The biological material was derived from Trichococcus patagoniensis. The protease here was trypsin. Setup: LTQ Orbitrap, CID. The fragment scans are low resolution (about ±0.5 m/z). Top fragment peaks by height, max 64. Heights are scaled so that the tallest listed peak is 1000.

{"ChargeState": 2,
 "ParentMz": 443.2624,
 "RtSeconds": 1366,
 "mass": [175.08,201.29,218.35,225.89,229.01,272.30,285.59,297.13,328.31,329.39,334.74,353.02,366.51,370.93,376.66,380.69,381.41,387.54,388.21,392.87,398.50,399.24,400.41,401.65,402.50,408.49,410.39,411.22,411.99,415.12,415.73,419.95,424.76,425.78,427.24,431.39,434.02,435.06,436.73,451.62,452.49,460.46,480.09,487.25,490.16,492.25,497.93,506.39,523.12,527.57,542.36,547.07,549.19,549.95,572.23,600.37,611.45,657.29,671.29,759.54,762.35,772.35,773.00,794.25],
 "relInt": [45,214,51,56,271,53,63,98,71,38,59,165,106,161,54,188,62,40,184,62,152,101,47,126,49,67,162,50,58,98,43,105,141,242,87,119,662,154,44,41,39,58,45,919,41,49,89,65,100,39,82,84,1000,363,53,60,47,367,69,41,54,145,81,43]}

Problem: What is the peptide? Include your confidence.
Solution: IDGIVNVR
Reliability: 0.99

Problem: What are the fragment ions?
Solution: 175.08 is y(1), 229.01 is b(2), 388.21 is y(3), 399.24 is b(4), 434.02 is p-H2O^2, 487.25 is y(4), 600.37 is y(5), 657.29 is y(6), 772.35 is y(7)

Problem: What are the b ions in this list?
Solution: b2 and b4.

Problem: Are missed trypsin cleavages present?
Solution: None.

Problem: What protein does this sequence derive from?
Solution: D-3-phosphoglycerate dehydrogenase (C8U37_105167, A0A2T5IN82), residues 378 to 385.